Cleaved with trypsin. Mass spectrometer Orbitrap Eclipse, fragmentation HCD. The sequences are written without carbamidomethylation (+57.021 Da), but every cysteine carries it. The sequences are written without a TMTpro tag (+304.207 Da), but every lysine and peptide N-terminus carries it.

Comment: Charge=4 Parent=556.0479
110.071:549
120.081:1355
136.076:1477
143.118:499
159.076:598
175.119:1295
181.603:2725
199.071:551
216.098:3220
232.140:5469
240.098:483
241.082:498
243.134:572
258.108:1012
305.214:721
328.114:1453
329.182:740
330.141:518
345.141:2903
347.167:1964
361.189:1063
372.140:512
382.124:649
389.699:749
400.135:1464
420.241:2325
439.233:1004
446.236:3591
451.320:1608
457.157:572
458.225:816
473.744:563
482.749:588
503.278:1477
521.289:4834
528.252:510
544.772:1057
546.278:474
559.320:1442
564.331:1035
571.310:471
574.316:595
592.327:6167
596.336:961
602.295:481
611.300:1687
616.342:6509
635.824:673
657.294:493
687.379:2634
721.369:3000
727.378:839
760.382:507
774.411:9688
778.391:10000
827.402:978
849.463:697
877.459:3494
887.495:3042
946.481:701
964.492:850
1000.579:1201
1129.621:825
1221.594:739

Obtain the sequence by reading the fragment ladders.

The neutral mass of the precursor (m/z 556.0479, 4+) is 2220.162 Da.

y series, C-terminal end first, starting from the mass of water plus a proton (19.018):
y1 175.119: +156.101 = R
y2 232.140: +57.021 = G
y3 347.167: +115.027 = D
y4 446.236: +99.069 = V
y5 559.320: +113.084 = L/I
y6 616.342: +57.022 = G
y7 687.379: +71.037 = A
y8 774.411: +87.032 = S
y9 887.495: +113.084 = L/I
y10 1000.579: +113.084 = L/I
y11 1129.621: +129.042 = E
Taking the last y ion from MH+ leaves 1091.55 = a gap, not read here

b series | from N-terminus | start H+ (1.007):
b1 420.241: +419.234 = D with the terminal +304.21
b2 521.289: +101.048 = T
b3 592.327: +71.038 = A
b4 721.369: +129.042 = E
b5 778.391: +57.022 = G
b6 877.459: +99.068 = V
b7 964.492: +87.033 = S
b9 1221.594: +257.102 = maybe A + W, or C(+57.02) + P, or E + Q; order not shown

Given the precursor mass, the b ion at 964.492 and the y ion at 1129.621 break bonds that are 128.06 apart: Q

The sequence assigned to this spectrum is DTAEGVSQELISAGLVDGR, and its computed mass is 2220.156 Da. The steps do not tell L from I, so the letters chosen there are not shown by the ladders.

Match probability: 99%
Peak assignments: b5 (778.391), y8 (774.411), y6 (616.342), b3 (592.327), y2 (232.140), b2 (521.289), y4 (446.236), b6 (877.459), int SQ (216.098), y9 (887.495), b4 (721.369), int SQE (345.141), y7 (687.379), b1 (420.241), y3 (347.167), b2-18 (503.278), y5 (559.320), y1 (175.119), y10 (1000.579), a3 (564.331), int QE (258.108), b7 (964.492), y11 (1129.621), int SQEL (458.225), int ISAG (329.182), b9 (1221.594), tag ion (305.214), b7-18 (946.481), a6 (849.463), int SA (159.076), b3-18 (574.316), int EL (243.134), y3-17 (330.141), b5-18 (760.382), int QE-18 (240.098)